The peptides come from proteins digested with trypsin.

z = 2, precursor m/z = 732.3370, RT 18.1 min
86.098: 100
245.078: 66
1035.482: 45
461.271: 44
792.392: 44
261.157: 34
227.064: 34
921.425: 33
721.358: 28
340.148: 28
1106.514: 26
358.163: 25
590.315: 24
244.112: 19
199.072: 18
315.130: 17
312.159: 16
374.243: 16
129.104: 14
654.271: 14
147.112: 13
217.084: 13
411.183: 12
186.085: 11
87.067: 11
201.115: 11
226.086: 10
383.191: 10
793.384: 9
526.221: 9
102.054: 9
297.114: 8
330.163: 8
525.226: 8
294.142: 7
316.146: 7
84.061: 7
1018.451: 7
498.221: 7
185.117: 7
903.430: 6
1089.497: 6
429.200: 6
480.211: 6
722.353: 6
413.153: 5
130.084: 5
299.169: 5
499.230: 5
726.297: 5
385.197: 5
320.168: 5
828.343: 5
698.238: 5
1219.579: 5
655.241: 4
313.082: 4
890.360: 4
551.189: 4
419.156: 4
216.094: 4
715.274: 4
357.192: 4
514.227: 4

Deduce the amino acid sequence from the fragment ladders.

The precursor ion (m/z 732.3370, charge 2+) has a neutral mass of 1462.659 Da.

y-ion ladder, read starting at the C-terminus, from H2O plus a proton (19.018):
y1 147.112: +128.094 = K
y2 261.157: +114.045 = N
y3 374.243: +113.086 = L/I
y4 461.271: +87.028 = S
y5 590.315: +129.044 = E
y6 721.358: +131.043 = M
y7 792.392: +71.034 = A
y8 921.425: +129.033 = E
y9 1035.482: +114.057 = N
y10 1106.514: +71.032 = A
From the last y ion to the intact peptide (MH+): 357.15 = residues left unassigned

The b ions, taken from the N-terminus, build up from a proton (1.007):
b2 245.078: +244.071 = possibly D + E, or M(+15.99) + P (order not shown)
b3 358.163: +113.085 = L/I
b4 429.200: +71.037 = A

So far the sequence reads (244.071 Da)LANEAMESLNK, with masses in place of the unread parts. Any L could be I.

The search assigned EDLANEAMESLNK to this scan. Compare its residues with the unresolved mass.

244.071 Da is ED, whose residues add up to 244.070.
Total: 1462.661 Da calculated, 1462.659 Da from the precursor.

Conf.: almost certain, 99%
Annotated peaks: y1 at 147.11 | y2 at 261.16 | y3 at 374.24 | y4 at 461.27 | y5 at 590.32 | y6 at 721.36 | y7 at 792.39 | y8 at 921.43 | y9 at 1035.48 | y10 at 1106.51 | b2 at 245.08 | b3 at 358.16 | b4 at 429.20 | y1-H2O at 129.10 | y1-NH3 at 130.08 | y8-H2O at 903.43 | y9-NH3 at 1018.45 | y10-NH3 at 1089.50 | b2-H2O at 227.06 | b3-H2O at 340.15 | b4-H2O at 411.18 | b5-H2O at 525.23 | b5-NH3 at 526.22 | b6-H2O at 654.27 | b7-NH3 at 726.30 | a1 at 102.05 | a2 at 217.08 | a3 at 330.16 | int AN at 186.09 | int LAN at 299.17 | int ANE at 315.13 | int AMES at 419.16 | L/I immonium at 86.10 | y6+i at 722.35 | y7+i at 793.38